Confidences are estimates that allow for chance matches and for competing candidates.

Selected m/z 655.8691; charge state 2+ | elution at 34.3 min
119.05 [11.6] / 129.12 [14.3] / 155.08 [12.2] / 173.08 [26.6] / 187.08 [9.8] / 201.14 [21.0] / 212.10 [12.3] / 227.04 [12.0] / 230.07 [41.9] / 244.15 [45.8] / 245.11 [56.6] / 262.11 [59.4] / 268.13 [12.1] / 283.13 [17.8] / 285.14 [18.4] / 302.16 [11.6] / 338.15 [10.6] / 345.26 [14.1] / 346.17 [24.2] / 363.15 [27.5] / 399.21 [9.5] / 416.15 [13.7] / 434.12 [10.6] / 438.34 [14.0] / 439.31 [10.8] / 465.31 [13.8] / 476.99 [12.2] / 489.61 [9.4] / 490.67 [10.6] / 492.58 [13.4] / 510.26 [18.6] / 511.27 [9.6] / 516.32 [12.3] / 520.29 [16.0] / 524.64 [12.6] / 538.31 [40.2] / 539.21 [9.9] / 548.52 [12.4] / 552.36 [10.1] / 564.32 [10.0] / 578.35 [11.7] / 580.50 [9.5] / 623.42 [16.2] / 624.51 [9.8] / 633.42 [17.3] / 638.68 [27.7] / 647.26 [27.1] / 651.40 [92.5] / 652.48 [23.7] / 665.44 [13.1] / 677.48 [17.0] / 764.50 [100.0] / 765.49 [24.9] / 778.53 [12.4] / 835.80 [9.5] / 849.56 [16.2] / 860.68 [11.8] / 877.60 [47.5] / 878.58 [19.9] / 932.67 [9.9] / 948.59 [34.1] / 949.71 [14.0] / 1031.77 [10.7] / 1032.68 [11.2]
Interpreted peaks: a2 at 173.08 | b2 at 201.14 | y2-H2O at 244.15 | y2-NH3 at 245.11 | y2 at 262.11 | y3-NH3 at 346.17 | y3 at 363.15 | y4-H2O at 416.15 | y4 at 434.12 | a5 at 510.26 | b5-H2O at 520.29 | b5 at 538.31 | b5 M+1 at 539.21 | a6 at 623.42 | b6-H2O at 633.42 | b6 at 651.40 | b6 M+1 at 652.48 | b7 at 764.50 | b7 M+1 at 765.49 | b8 at 877.60 | b8 M+1 at 878.58 | b9 at 948.59 | b9 M+1 at 949.71
First choice: VTVTHILIATQD
Confidence: 99%
Other candidates: n/a
Formula: C58H99N15O19
Calculated mass: 1309.7242 Da
Mass error: -0.4 ppm
Bond coverage: 7 of 11
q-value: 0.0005
Source protein: peptidylprolyl isomerase (Ccel_3089, B8I055)
Taxon: Ruminiclostridium cellulolyticum
Precursor neutral mass: 1309.724 Da
Order not shown by the fragments: V1-T2, V3-H5, Q11-D12

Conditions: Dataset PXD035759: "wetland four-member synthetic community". Cell pellets lysed in SDS/DTT buffer at 60 °C, TCA/acetone precipitation, filter-aided sample preparation with Trypsin/LysC digestion; 2D-LC-MS/MS, label-free, on an Orbitrap instrument. Experimental condition: organism: Ruminiclostridium cellulolyticum + Desulfovibrio vulgaris + Methanospirillum hungatei + Methanosaeta concilii; strain: H10 + Hildenborough + JF-1 + GP6; material: cells (quad-culture cell pellet); medium: modified VM medium with 10 g/L cellulose. The digesting enzyme was trypsin. Mass spectrometer: LTQ Orbitrap Elite. Fragmentation method: HCD. Fragments were measured at unit resolution, so match them within 0.5 m/z.